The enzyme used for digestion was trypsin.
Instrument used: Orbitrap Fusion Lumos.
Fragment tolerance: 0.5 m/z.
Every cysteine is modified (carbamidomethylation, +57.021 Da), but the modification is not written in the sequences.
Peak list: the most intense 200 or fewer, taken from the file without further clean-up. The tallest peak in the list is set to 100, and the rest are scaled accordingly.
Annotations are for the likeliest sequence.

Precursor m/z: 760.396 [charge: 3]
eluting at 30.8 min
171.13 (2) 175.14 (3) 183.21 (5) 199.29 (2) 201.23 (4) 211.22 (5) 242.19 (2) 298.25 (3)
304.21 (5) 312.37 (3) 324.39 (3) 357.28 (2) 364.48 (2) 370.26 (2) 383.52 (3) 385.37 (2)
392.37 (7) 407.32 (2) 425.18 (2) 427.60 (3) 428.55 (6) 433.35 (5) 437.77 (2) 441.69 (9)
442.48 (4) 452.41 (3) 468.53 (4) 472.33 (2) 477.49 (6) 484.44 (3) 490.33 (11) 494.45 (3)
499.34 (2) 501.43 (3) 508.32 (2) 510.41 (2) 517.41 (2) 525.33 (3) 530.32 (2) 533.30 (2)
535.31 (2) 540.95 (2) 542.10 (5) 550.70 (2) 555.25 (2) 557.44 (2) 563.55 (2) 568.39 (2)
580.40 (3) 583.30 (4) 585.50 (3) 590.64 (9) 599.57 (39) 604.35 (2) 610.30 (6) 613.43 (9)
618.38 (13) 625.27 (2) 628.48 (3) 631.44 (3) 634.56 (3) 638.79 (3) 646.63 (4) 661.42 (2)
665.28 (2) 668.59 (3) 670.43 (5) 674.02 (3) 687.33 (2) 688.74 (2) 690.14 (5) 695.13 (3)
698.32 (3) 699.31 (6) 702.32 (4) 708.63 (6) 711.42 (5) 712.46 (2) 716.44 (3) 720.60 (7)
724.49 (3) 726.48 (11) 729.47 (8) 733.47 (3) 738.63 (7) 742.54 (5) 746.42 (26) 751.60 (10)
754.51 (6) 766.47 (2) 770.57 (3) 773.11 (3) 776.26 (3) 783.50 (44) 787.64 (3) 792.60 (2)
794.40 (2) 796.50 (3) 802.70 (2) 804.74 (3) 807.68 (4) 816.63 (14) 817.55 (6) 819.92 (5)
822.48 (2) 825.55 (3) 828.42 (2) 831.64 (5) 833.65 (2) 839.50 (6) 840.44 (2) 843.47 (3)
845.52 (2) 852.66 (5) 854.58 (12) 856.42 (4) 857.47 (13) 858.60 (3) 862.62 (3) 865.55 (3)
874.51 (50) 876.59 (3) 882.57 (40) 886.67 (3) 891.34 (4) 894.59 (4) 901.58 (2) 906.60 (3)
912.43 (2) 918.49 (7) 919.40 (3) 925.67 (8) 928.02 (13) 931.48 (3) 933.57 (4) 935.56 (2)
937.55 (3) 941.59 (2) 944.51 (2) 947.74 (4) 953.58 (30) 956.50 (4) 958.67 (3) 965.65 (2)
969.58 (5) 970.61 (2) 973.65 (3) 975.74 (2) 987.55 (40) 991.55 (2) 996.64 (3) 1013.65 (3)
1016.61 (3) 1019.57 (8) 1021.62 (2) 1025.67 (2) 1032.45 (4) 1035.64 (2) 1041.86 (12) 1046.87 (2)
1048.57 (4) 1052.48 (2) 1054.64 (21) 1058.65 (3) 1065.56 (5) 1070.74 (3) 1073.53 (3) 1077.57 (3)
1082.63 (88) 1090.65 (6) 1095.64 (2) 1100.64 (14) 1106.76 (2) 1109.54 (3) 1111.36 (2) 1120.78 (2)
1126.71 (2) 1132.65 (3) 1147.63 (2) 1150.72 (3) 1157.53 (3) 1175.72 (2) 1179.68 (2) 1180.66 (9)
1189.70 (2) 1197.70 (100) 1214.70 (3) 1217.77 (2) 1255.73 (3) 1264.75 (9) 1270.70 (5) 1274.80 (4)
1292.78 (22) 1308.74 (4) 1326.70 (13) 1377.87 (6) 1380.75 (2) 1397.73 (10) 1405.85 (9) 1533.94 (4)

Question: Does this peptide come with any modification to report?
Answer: The answer is no.

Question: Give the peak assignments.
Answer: 175.14 is y1 +R | 304.21 is y2 +E | 433.35 is y3 +E | 490.33 is y4 +G | 618.38 is y5 +Q | 746.42 is y6 +Q | 874.51 is y7 +Q | 987.55 is y8 +I | 1100.64 is y9 +L | 1197.70 is y10 +P | 599.57 is y10(2+) | 1326.70 is y11 +E | 1397.73 is y12 +A | 370.26 is b3 +NRV | 613.43 is b5 +NE | 726.48 is b6 +L | 783.50 is b7 +G | 882.57 is b8 +V | 441.69 is b8(2+) | 953.58 is b9 +A | 1082.63 is b10 +E | 1292.78 is b12 +PL | 1405.85 is b13 +I | 1533.94 is b14 +Q | 472.33 is y4-18 | 857.47 is y7-17 | 969.58 is y8-18 | 1180.66 is y10-17 | 854.58 is a8 | 925.67 is a9 | 1054.64 is a10 | 1264.75 is a12 | 590.64 is b11(2+) or y10-18(2+) | 858.60 is y7-17 13C | 970.61 is y8-18 13C

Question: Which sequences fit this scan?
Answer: NRVNELGVAEPLIQQQGEER
Estimated confidence: 99%